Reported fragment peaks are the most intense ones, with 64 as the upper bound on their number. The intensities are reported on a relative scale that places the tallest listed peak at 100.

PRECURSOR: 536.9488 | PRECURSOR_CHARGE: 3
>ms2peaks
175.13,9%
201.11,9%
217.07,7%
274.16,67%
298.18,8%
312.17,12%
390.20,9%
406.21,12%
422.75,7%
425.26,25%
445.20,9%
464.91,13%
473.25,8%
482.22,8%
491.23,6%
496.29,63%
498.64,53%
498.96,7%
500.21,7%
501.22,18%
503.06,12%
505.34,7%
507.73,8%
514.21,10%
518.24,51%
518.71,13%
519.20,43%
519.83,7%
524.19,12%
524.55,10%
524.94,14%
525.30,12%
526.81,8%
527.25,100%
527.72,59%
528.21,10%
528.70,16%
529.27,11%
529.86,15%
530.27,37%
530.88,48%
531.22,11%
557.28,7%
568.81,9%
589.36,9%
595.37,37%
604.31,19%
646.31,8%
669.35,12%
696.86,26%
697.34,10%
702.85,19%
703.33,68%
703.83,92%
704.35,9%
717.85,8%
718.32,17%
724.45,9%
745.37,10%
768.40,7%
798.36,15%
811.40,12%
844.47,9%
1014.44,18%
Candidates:
  DTGKAPVESEVAIHR [99%]
Formula: C68H113N21O24
Precursor error: -1.3 ppm
Intensity explained: 39%
Neutral mass: 1607.825 Da
Annotation: 175.13 is y1+ | 217.07 is b2+ | 274.16 is b3+ | 298.18 is y5++ | 312.17 is y2+ | 406.21 is y7++ | 425.26 is y3+ | 445.20 is a5+ | 473.25 is b5+ | 496.29 is y4+ | 498.64 is y14+++ or b10-H2O++ | 507.73 is b10++ | 530.88 is parent-H2O+++ | 557.28 is b11++ | 568.81 is y10++ | 595.37 is y5+ | 604.31 is y11++ | 669.35 is b7+ | 696.86 is y13++ | 718.32 is b14++ | 724.45 is y6+ | 798.36 is b8+ | 811.40 is y7+ | 1014.44 is b10+

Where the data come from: Proteolysis was carried out with trypsin. Low-resolution MS/MS; allow 0.5 m/z on fragment masses.